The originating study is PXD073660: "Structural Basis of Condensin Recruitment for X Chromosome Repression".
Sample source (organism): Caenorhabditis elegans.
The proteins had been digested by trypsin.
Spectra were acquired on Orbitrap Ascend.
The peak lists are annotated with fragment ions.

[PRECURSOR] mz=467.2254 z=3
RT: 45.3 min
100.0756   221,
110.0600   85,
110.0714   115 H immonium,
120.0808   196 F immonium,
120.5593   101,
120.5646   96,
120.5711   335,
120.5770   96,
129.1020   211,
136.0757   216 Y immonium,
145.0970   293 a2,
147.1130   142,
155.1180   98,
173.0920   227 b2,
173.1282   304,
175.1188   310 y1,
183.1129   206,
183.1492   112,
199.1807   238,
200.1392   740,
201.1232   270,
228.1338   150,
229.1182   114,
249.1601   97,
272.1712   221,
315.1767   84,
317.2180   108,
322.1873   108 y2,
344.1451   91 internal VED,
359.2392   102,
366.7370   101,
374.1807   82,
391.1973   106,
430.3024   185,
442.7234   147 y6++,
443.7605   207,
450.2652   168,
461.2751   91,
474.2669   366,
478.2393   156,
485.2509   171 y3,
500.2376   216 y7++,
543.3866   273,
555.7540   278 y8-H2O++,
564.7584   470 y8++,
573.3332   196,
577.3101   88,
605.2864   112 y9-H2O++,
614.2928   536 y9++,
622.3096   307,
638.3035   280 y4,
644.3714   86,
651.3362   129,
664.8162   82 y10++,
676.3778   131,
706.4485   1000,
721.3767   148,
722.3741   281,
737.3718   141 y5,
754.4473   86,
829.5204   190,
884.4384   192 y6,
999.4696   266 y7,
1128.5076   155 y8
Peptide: ATVEDFVH(+15.99)YFR
How sure: likely
Measured neutral mass: 1398.654 Da